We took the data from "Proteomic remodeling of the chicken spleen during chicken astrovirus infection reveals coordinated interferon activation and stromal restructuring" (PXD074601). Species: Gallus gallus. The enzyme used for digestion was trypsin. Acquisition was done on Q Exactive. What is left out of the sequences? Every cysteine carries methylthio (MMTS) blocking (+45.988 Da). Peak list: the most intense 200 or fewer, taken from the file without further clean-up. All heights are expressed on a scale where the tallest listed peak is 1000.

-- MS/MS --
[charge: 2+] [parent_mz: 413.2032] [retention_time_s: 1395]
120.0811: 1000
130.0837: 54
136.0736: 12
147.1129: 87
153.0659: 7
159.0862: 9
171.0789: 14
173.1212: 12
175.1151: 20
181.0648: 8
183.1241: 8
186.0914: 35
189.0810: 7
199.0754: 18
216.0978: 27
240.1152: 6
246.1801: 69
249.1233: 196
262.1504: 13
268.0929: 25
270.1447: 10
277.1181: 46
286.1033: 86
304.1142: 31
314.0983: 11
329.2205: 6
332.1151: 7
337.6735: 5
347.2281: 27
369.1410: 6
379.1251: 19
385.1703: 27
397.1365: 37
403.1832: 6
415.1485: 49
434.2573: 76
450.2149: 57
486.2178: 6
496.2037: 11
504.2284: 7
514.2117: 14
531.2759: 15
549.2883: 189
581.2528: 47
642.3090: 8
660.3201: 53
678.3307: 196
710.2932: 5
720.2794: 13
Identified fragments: 147.1129 y1; 246.1801 y2; 347.2281 y3; 434.2573 y4; 549.2883 y5; 678.3307 y6; 277.1181 b2; 130.0837 y1-NH3; 329.2205 y3-H2O; 531.2759 y5-H2O; 660.3201 y6-H2O; 249.1233 a2; 286.1033 int DST-H2O; 304.1142 int DST; 403.1832 int DSTV; 120.0811 Imm-F
Assignment: FEDSTVK (near certain, 99%)
Mods: none | Monoisotopic mass: 824.3916 Da | Mass error: +0.3 ppm | Bonds covered: 6 of 6 | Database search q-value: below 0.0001 | Protein: Protein disulfide-isomerase A3 (PDIA3, Q8JG64) | Protein's organism: Gallus gallus | Precursor neutral mass: 824.392 Da | Order not shown by the fragments: none